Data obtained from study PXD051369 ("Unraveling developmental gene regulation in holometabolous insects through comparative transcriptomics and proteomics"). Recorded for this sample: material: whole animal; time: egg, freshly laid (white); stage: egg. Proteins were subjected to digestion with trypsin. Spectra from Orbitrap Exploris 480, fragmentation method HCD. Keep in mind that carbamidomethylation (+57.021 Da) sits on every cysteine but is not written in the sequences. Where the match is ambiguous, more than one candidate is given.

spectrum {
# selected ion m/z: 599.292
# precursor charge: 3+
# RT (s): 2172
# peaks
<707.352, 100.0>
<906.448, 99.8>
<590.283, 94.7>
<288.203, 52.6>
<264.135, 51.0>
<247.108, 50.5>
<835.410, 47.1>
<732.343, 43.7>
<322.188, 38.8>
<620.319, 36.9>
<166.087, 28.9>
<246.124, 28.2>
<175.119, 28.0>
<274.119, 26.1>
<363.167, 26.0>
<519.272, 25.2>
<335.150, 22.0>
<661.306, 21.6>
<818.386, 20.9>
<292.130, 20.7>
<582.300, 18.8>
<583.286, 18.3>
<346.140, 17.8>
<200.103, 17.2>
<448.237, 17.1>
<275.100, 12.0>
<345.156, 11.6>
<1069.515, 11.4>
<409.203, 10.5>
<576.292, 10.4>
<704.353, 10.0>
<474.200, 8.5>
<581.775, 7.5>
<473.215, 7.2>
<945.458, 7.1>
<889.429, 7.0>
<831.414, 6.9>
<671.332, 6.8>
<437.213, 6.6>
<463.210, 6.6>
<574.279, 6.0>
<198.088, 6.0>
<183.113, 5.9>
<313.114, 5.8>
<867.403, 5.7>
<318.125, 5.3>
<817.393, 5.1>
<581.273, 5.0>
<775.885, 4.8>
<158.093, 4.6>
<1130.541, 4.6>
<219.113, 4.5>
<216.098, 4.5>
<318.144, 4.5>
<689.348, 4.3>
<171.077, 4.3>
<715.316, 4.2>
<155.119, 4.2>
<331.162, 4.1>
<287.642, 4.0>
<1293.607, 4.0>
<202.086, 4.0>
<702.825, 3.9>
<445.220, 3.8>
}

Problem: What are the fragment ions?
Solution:
ion	m/z
y1-NH3	158.093
y1	175.119
b2-CH4SO	183.113
y3^2	219.113
b2	247.108
y4^2	287.642
y2	322.188
y5^2	331.162
y3	437.213
y4	574.279
y5	661.306
b12-H2O^2	671.332
y12-NH3^2	702.825
y6-NH3	715.316
y6	732.343
y7	831.414
y8	945.458
y10	1130.541
y11	1293.607

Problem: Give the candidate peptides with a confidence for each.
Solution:
1. VM(ox)KQYGQNVASHDFR [99%]

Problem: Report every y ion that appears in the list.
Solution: y1, y2, y3, y4, y5, y6, y7, y8, y10 and y11.

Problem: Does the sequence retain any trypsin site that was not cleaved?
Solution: The sequence shows 1: after K3.

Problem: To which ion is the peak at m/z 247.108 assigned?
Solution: At m/z 247.108: b2, corresponding to the first 2 residues (VM), charge 1+.